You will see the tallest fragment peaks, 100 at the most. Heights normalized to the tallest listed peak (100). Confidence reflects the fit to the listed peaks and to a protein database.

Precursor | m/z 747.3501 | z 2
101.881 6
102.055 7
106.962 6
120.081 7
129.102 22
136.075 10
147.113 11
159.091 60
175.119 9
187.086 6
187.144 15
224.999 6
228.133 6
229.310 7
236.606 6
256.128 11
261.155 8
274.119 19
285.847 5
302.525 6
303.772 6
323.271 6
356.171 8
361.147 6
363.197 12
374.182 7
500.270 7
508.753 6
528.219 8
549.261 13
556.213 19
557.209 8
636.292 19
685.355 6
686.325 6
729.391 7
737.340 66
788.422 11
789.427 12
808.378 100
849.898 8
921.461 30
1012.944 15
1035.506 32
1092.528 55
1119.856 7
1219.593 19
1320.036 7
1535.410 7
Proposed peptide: AGSWGNLATSGESTR
Confidence: 0.99
Mods: none
Molecular formula: C61H96N20O24
Mass error: -3.3 ppm
Share of listed intensity explained: 61%
Cleavages seen: 9 of 14
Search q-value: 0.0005
Protein match: Membrane-associated guanylate kinase, WW and PDZ domain-containing protein 3-like (LOC116295259, A0A6P8HTZ1)
Residues: 700-714
Stretches of unproven order: A1-W4, G11-E12, S13-T14
Ion assignments: y1 175.119, y3 363.197, y5 549.261, y6 636.292, y7 737.340, y8 808.378, y9 921.461, y10 1035.506, y11 1092.528, b7 686.325, b6-NH3 556.213, int NL 228.133, int SW 274.119, imm E 102.055, imm W 159.091

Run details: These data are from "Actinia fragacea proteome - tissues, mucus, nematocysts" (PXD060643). Species sampled: Actinia fragacea. Proteome survey of the sea anemone Actinia fragacea, comparing the venomous nematocyst extract with four tissues (acrorhagi, tentacles, mesenteric filaments, column) and mucus secretion. Nematocysts were isolated from pooled tentacles of specimen batches, and tissues and mucus were dissected from three specimens, to catalogue toxins, antimicrobial peptides and other bioactive proteins. The sample: material: nematocysts; extract: SDT buffer protein extract, trypsin digest. The peptides come from proteins digested with trypsin. The mass spectrometer was Q Exactive HF.